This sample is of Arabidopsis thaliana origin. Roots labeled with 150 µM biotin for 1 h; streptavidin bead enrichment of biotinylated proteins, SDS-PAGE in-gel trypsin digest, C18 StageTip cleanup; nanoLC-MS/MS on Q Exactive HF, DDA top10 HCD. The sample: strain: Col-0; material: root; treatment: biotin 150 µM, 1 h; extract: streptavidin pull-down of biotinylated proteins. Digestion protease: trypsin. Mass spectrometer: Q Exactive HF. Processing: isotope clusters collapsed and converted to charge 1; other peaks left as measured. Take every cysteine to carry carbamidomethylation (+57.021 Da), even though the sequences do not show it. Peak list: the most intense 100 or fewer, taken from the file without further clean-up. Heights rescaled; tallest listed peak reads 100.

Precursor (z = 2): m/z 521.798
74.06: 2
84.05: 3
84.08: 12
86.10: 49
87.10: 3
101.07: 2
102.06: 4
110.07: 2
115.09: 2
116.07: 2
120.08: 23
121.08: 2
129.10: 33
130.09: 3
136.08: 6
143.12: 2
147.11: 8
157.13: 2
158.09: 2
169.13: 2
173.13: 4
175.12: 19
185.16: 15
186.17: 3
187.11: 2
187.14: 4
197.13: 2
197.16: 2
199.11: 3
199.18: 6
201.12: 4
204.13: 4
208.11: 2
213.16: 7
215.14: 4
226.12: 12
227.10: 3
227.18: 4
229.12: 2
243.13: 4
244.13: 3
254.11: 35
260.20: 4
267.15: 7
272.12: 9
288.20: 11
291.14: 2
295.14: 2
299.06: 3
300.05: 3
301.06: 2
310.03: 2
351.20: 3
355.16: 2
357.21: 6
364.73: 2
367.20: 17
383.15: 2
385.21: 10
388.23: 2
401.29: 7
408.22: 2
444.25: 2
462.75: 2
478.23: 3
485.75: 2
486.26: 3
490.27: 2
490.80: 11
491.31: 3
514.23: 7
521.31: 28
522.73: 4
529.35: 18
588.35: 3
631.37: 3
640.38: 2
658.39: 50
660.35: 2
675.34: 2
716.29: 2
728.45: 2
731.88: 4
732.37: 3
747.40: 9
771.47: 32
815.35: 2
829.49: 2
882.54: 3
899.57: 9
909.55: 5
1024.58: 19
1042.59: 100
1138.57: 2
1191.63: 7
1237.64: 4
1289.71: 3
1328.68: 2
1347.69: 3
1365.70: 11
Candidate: [+27.9949]-DKLEQLLR (fairly high)
Mods: formylation on the N-terminus; Monoisotopic mass: 1041.5819 Da; Explained intensity: 53%; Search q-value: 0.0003; Stretches of unproven order: none
Peak assignments:
ion	m/z
immonium E-H2O	84.05
immonium K-NH3	84.08
immonium L/I	86.10
immonium L/I isotope	87.10
immonium Q	101.07
immonium E	102.06
y1-NH3+	158.09
y1+	175.12
a2+	244.13
b2-H2O+	254.11
b2+	272.12
y2+	288.20
a3+	357.21
b3-H2O+	367.20
b3+	385.21
y3+	401.29
y4+	529.35
y5-H2O+	640.38
y5+	658.39
y6+	771.47
y7-NH3+	882.54
y7+	899.57
precursor+	1042.59